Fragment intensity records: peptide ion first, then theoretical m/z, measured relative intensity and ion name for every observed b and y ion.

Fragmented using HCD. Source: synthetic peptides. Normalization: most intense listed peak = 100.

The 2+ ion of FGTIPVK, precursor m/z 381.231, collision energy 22
147.113 14 y(1)
205.097 25 b(2)
246.181 2 y(2)
306.145 10 b(3)
343.234 57 y(3)
419.229 2 b(4)
456.318 11 y(4)
516.282 2 b(5)
557.366 38 y(5)
614.387 100 y(6)

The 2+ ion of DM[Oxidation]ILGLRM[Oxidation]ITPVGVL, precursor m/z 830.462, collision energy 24
132.102 2 y(1)
231.170 6 y(2)
263.070 13 b(2)
288.192 7 y(3)
376.154 17 b(3)
484.313 80 y(5)
489.238 8 b(4)
538.286 3 b(9)++
546.259 3 b(5)
585.361 19 y(6)
588.809 35 b(10)++
637.336 17 b(11)++
659.343 5 b(6)
686.870 23 b(12)++
699.431 1 y(13)++
715.381 73 b(13)++
764.915 49 b(14)++
815.444 3 b(7)
962.480 3 b(8)
1001.581 5 y(9)
1075.564 24 b(9)
1114.665 2 y(10)
1171.687 12 y(11)
1176.612 100 b(10)
1284.771 5 y(12)
1372.733 13 b(12)
1397.855 1 y(13)
1429.754 10 b(13)

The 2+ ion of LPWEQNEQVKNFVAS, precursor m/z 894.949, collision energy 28
211.144 41 b(2)
397.223 41 b(3)
526.266 31 b(4)
654.325 27 b(5)
665.362 74 y(6)
683.841 69 b(11)++
757.375 71 b(12)++
768.367 25 b(6)
806.910 41 b(13)++
838.407 84 y(14)++
842.428 29 b(14)++
897.410 31 b(7)
1025.469 62 b(8)
1124.537 100 b(9)
1135.574 33 y(10)
1252.632 28 b(10)

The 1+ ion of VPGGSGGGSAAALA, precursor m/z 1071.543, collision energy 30
197.128 11 b(2)
311.171 6 b(4)
398.203 8 b(5)
455.225 9 b(6)
512.246 14 b(7)
569.268 18 b(8)
656.300 16 b(9)
727.337 52 b(10)
798.374 76 b(11)
869.411 100 b(12)
875.422 7 y(12)
972.474 70 y(13)
982.495 59 b(13)

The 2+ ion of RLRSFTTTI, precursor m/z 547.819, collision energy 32
132.102 46 y(1)
233.150 100 y(2)
257.166 22 b(4)++
270.192 4 b(2)
330.701 11 b(5)++
334.197 9 y(3)
381.224 22 b(6)++
426.294 12 b(3)
431.748 43 b(7)++
435.245 4 y(4)
469.769 25 y(8)++
482.272 94 b(8)++
825.446 12 y(7)
938.531 21 y(8)

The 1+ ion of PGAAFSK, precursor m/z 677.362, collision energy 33
147.113 21 y(1)
155.081 18 b(2)
226.119 67 b(3)
234.145 29 y(2)
297.156 100 b(4)
381.213 44 y(3)
444.224 42 b(5)
452.250 23 y(4)
523.287 14 y(5)
531.256 13 b(6)
580.309 19 y(6)

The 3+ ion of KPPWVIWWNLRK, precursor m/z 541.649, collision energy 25
147.113 9 y(1)
226.155 10 b(2)
358.714 7 y(5)++
416.298 3 y(3)
451.753 14 y(6)++
508.295 6 y(7)++
509.287 4 b(4)
530.341 21 y(4)
557.830 3 y(8)++
608.355 19 b(5)
650.869 3 y(9)++
699.396 76 y(10)++
716.420 29 y(5)
721.440 22 b(6)
738.917 4 b(11)++
747.922 100 y(11)++
902.500 20 y(6)
907.519 7 b(7)
1015.584 2 y(7)
1114.652 2 y(8)

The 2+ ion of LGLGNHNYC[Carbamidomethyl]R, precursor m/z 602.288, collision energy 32
171.113 21 b(2)
175.119 19 y(1)
284.197 5 b(3)
335.150 16 y(2)
341.218 3 b(4)
375.161 34 y(5)++
432.182 18 y(6)++
455.261 4 b(5)
460.693 56 y(7)++
498.213 27 y(3)
517.235 58 y(8)++
545.746 100 y(9)++
592.320 9 b(6)
612.256 71 y(4)
706.363 5 b(7)
749.315 55 y(5)
863.358 21 y(6)
869.426 4 b(8)
920.379 67 y(7)
1029.457 3 b(9)
1033.463 10 y(8)
1090.485 17 y(9)

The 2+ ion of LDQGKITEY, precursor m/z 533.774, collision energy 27
182.081 100 y(1)
229.118 32 b(2)
311.124 8 y(2)
328.192 11 b(6)++
357.177 8 b(3)
412.171 3 y(3)
419.719 11 y(7)++
443.237 5 b(8)++
477.232 8 y(8)++
525.255 21 y(4)
542.293 8 b(5)
653.350 5 y(5)
655.377 8 b(6)
710.372 37 y(6)
756.425 11 b(7)
838.430 32 y(7)
885.468 32 b(8)
953.457 84 y(8)

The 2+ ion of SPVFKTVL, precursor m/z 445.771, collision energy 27
132.102 29 y(1)
185.092 35 b(2)
231.170 4 y(2)
284.160 17 b(3)
332.218 2 y(3)
353.729 5 y(6)++
380.224 5 b(7)++
402.255 100 y(7)++
431.229 5 b(4)
460.313 14 y(4)
559.324 4 b(5)
607.381 58 y(5)
660.372 11 b(6)
706.450 42 y(6)
759.440 11 b(7)
803.503 4 y(7)

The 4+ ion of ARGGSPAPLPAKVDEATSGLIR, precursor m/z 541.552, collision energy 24
175.119 1 y(1)
263.640 37 b(6)++
273.174 2 y(5)++
285.167 7 b(3)
299.159 15 b(7)++
323.698 2 y(6)++
347.685 32 b(8)++
401.287 1 y(3)
404.227 6 b(9)++
429.220 8 b(5)
452.921 6 y(13)+++
458.309 6 y(4)
522.966 27 y(15)+++
545.341 10 y(5)
594.833 3 y(11)++
597.310 62 b(7)
630.351 2 y(12)++
646.388 6 y(6)
678.878 100 y(13)++
717.425 2 y(7)
723.889 2 b(15)++
735.420 8 y(14)++
759.407 3 b(16)++
783.946 42 y(15)++
807.447 5 b(9)
846.468 1 y(8)
961.495 3 y(9)
1060.563 2 y(10)

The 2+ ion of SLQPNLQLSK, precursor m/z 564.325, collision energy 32
147.113 3 y(1)
201.123 24 b(2)
234.145 8 y(2)
329.182 7 b(3)
347.229 7 y(3)
400.237 5 y(7)++
475.287 9 y(4)
588.372 5 y(5)
653.362 3 b(6)
702.414 6 y(6)
799.467 100 y(7)
927.526 5 y(8)

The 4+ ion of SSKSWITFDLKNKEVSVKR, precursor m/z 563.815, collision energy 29
175.071 12 b(2)
175.119 65 y(1)
245.161 12 y(4)++
294.695 41 y(5)++
303.166 12 b(3)
303.214 6 y(2)
359.216 12 y(6)++
390.198 12 b(4)
395.708 18 b(7)++
400.919 65 y(10)+++
402.282 6 y(3)
439.261 6 y(11)+++
480.285 24 y(8)++
488.284 41 y(12)+++
489.314 53 y(4)
521.967 35 y(13)+++
526.756 12 b(9)++
544.333 35 y(9)++
559.661 18 y(14)+++
576.278 47 b(5)
583.298 18 b(10)++
588.383 35 y(5)
588.649 12 b(15)+++
600.875 53 y(10)++
621.688 12 y(15)+++
650.698 41 y(16)+++
658.388 76 y(11)++
693.397 29 y(17)+++
717.425 18 y(6)
731.922 82 y(12)++
768.414 12 b(13)++
782.446 100 y(13)++
790.409 18 b(7)
832.936 12 b(14)++
838.988 18 y(14)++
959.563 6 y(8)
1052.505 6 b(9)

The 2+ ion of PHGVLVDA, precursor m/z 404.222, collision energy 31
205.082 74 y(2)
235.119 61 b(2)
252.650 2 b(5)++
292.140 27 b(3)
391.209 65 b(4)
504.293 100 b(5)
603.361 19 b(6)
718.388 8 b(7)